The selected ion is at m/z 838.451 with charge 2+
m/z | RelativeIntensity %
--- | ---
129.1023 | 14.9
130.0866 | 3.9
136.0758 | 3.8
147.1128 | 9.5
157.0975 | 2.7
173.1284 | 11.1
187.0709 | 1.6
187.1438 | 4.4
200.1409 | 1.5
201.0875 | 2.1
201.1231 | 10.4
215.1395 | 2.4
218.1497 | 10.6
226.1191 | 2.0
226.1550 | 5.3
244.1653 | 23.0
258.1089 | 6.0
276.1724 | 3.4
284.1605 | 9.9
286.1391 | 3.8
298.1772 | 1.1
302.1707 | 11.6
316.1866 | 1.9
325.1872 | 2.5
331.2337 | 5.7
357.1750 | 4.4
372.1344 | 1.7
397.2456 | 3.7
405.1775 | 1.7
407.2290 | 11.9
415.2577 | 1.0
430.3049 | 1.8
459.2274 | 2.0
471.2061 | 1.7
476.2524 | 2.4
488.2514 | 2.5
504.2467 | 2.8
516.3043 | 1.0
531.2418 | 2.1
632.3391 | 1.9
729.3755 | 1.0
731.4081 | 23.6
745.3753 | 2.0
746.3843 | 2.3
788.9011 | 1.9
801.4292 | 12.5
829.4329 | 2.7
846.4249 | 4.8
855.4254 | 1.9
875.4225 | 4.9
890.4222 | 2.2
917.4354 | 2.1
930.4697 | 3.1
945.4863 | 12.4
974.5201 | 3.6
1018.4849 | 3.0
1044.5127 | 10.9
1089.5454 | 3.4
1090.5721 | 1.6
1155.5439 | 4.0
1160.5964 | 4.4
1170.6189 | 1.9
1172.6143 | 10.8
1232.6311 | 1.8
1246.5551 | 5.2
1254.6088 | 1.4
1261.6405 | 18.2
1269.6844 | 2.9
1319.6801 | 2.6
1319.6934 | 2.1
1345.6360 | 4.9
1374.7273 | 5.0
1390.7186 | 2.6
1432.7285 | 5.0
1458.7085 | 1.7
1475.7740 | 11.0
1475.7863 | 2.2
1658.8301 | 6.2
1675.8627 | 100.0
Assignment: TVTITADKDPQVYPK
Confidence: 99%
Formula: C75H122N18O25; Share of listed intensity explained: 46%; Organism: Nematostella vectensis; Neutral mass: 1674.887 Da; Residues the ladder does not order: T1-V2, K8-D9, P10-V12
Ions assigned:
129.1023: y1-H2O
130.0866: y1-NH3
136.0758: imm. Y
147.1128: y1
173.1284: a2
187.0709: AD internal
187.1438: TI-CO internal
201.1231: b2
215.1395: TI internal
226.1191: PQ internal
226.1550: y2-H2O
244.1653: y2
284.1605: b3-H2O
298.1772: TIT-H2O internal
302.1707: b3
316.1866: TIT internal
325.1872: PQV internal
397.2456: b4-H2O
407.2290: y3
415.2577: b4
488.2514: PQVY internal
516.3043: b5
731.4081: y6
945.4863: b9
974.5201: y8
1089.5454: y9
1160.5964: y10
1261.6405: y11
1374.7273: y12
1432.7285: b13
1475.7740: y13

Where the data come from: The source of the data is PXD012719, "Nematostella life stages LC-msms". The sample material stems from Nematostella vectensis. For digestion, trypsin was used. The mass spectrometer was Q Exactive. Fragments with a clear isotope pattern were recalculated as singly charged ions.